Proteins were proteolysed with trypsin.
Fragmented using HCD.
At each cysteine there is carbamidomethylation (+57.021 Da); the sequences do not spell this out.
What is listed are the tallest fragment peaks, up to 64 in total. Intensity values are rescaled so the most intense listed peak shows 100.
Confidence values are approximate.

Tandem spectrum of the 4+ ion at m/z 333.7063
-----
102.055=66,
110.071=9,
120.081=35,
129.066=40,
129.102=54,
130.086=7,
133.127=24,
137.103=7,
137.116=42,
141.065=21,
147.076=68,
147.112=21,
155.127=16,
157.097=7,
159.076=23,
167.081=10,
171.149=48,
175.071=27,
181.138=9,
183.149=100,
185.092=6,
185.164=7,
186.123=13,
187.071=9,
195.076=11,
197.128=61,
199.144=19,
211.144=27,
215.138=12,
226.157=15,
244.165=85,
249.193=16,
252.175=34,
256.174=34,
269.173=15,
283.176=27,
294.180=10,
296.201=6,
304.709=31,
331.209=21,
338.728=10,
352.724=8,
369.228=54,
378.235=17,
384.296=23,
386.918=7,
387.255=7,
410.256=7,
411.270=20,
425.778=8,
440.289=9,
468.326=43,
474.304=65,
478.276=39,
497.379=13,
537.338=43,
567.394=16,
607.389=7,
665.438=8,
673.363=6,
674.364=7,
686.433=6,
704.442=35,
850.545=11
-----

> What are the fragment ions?
y1 +K (147.11) | y2 +P (244.17) | y4 +PV (440.29) | y5 +P (537.34) | y5(2+) (269.17) | y6 +K (665.44) | y8 +GK (850.55) | y8(2+) (425.78) | y9(2+) +P (474.30) | b2 +SS (175.07) | y1-18 (129.10) | y1-17 (130.09) | y2-18 (226.16) | a2 (147.08) | int(PGK) (283.18) | int(PPV) (294.18) | int(PGKK) (411.27)

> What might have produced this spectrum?
SSPLPGKKPPVPK
P(correct): 0.99
Competing matches: -